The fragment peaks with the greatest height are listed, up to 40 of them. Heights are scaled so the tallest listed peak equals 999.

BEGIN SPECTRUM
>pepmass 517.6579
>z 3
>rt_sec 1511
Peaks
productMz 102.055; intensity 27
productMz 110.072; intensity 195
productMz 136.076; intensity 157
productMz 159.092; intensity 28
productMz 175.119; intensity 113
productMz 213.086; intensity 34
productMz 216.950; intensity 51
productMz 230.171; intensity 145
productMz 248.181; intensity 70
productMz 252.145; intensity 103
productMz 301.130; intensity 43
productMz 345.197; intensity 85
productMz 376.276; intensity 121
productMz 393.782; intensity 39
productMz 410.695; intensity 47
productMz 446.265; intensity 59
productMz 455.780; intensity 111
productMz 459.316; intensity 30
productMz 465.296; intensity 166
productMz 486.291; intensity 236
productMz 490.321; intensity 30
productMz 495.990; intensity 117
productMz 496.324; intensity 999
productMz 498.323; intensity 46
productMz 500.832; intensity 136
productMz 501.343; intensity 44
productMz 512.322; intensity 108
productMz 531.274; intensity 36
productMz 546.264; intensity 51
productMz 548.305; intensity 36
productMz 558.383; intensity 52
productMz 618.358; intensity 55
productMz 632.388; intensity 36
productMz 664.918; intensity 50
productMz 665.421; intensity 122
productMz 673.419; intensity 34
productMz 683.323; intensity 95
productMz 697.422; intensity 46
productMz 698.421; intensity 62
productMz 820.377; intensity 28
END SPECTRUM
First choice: [TMT6plex]-K[TMT6plex]NLDVM[Oxidation]K[TMT6plex]
P(correct): 90%
Matched intensity: 37% | Bond coverage: 2 of 6 | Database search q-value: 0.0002 | From protein: Nucleolar protein 56 (Nop56, F7FCF9) | Location: 416-422 | Order not fixed by the main ion series: K1-D4, V5-M6
Fragment annotation: 496.324 p-CH4SO 3+ | 465.296 b4 2+ | 230.171 whole tag | 376.276 y1 | 558.383 y3-CH4SO | 459.316 y2-CH4SO

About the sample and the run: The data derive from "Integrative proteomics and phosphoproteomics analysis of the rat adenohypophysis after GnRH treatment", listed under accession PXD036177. Biological source: Rattus norvegicus. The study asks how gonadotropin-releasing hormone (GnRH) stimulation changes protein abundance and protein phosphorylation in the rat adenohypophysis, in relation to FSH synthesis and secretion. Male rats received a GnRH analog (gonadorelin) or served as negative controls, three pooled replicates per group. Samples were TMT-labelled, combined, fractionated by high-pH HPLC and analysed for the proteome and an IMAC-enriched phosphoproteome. Sample details: material: adenohypophysis; multiplexed conditions: negative control and GnRH (gonadorelin) treated. The peptides come from proteins digested with trypsin. Acquired on Q Exactive HF with HCD.